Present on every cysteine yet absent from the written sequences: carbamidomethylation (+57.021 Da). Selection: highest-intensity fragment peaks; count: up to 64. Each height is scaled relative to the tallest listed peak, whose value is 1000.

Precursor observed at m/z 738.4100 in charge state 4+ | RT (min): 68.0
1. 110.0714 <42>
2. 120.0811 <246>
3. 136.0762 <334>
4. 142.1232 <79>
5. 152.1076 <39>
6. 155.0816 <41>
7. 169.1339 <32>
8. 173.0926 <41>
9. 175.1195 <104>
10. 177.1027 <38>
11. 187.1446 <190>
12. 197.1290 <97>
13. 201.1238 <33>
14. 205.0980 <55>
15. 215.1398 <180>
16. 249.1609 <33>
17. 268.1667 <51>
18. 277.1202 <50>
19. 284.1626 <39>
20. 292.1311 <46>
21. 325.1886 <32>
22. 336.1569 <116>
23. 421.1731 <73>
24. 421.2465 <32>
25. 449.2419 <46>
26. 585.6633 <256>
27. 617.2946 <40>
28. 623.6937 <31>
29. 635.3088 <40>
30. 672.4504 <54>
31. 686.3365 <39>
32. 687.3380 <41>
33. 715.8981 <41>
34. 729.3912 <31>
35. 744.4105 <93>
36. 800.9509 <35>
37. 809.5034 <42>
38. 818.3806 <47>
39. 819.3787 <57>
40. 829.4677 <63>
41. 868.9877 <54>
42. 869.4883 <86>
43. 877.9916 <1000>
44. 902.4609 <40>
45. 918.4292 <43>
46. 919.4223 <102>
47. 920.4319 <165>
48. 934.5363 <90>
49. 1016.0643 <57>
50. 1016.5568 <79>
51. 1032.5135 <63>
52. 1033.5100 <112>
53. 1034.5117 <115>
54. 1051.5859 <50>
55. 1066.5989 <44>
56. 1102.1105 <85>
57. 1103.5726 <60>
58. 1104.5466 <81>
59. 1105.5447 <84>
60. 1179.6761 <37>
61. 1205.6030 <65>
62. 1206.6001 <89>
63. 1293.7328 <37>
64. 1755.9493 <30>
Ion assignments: 175.1195 is y1 | 672.4504 is y6 | 809.5034 is y7 | 1066.5989 is y9 | 1179.6761 is y10 | 1293.7328 is y11 | 715.8981 is y12^2 | 744.4105 is y13^2 | 800.9509 is y14^2 | 829.4677 is y15^2 | 877.9916 is y16^2 | 585.6633 is y16^3 | 934.5363 is y17^2 | 1016.0643 is y18^2 | 1051.5859 is y19^2 | 1102.1105 is y20^2 | 215.1398 is b2 | 635.3088 is b6 | 868.9877 is y16-18^2 | 869.4883 is y16-17^2 | 197.1290 is b2-18 | 284.1626 is b3-18 | 617.2946 is b6-18 | 902.4609 is b9-18 | 187.1446 is a2 | 155.0816 is internal PG | 173.0926 is internal TA | 177.1027 is internal GF-28 | 205.0980 is internal GF | 268.1667 is internal IPG | 277.1202 is internal FE | 292.1311 is internal SGF | 325.1886 is internal PGIG | 336.1569 is internal TAY | 421.1731 is internal SGFE | 449.2419 is internal ITAY | 110.0714 is immonium H | 120.0811 is immonium F | 136.0762 is immonium Y | 1016.5568 is y18^2 iso1
Ranked matches:
  LTSGFEITAYIPGIGHNLQEHSVVLVR 0.90
Modifications: none
Elemental formula: C134H212N36O39
Monoisotopic mass: 2949.5712 Da
Precursor error: +13.4 ppm
Bonds covered: 17 of 26
Order not fixed by the main ion series: L1-T2, S3-E6, Q19-E20, S22-V26

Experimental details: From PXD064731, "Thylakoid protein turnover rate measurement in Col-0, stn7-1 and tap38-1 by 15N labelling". Organism of origin: Arabidopsis thaliana. The study asks how state transitions affect thylakoid protein turnover in Arabidopsis. In vivo 15N labelling was used to measure turnover rates in wild type Col-0 and in stn7-1 and tap38-1 knockout mutants, which are locked in State I and State II respectively. Only two wild-type runs, at labelling time points T0 and T1, are present here. Experimental condition: strain: Col-0; genotype: wild type; treatment: 15N metabolic labelling. Digestion protease: trypsin. Note that the data were acquired on Orbitrap Exploris 240 with HCD fragmentation.